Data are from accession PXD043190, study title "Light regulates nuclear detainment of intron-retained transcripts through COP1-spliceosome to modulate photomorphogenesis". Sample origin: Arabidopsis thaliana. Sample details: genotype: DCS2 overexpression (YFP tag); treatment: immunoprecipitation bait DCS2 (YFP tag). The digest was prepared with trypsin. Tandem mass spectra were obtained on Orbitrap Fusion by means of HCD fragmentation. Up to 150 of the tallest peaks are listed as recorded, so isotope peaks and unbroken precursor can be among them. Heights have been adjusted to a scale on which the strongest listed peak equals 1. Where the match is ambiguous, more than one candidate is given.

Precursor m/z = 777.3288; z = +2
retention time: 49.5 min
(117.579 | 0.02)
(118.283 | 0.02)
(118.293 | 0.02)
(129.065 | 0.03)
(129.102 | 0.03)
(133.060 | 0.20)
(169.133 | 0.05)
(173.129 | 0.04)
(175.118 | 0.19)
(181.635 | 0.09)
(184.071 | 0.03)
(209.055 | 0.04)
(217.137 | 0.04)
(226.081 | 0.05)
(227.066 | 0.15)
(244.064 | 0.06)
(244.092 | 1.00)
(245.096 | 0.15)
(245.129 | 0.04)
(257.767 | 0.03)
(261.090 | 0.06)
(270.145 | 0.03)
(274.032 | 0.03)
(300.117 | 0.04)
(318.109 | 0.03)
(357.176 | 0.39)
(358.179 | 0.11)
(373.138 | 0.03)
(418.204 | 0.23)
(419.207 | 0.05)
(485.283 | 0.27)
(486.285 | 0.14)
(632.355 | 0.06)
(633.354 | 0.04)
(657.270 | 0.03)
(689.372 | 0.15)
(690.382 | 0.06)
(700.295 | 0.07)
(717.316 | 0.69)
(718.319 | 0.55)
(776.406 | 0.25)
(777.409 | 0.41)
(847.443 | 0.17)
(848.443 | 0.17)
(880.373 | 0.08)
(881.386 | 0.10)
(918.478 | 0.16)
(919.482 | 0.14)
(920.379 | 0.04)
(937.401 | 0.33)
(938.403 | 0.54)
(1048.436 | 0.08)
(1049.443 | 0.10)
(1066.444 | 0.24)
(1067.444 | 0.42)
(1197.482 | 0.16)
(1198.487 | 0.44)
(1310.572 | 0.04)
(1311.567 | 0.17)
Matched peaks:
175.118,y(1)
418.204,y(3)
717.316,y(6)
880.373,y(7)
937.401,y(8)
1066.444,y(9)
1197.482,y(10)
1310.572,y(11)
244.092,b(2)
357.176,b(3)
700.295,y(6)-NH3
920.379,y(8)-NH3
1048.436,y(9)-H2O
226.081,b(2)-H2O
227.066,b(2)-NH3
261.090,internal-ME
300.117,internal-PSD
318.109,internal-MEG
245.096,b(2)+i
358.179,b(3)+i
419.207,y(3)+i
718.319,y(6)+i
1049.443,y(9)-H2O+i
Proposed sequence: DQLMEGYPSDQDR - 99%
Modified residues: none | Formula: C63H96N18O26S | Precursor error: -2.1 ppm | Share of listed intensity explained: 51% | Backbone bonds with an ion: 8 of 12 | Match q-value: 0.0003 | Protein: Protein THYLAKOID FORMATION 1, chloroplastic (THF1, Q9SKT0) | Species: Arabidopsis thaliana | Peptide ends: one end was not made by the enzyme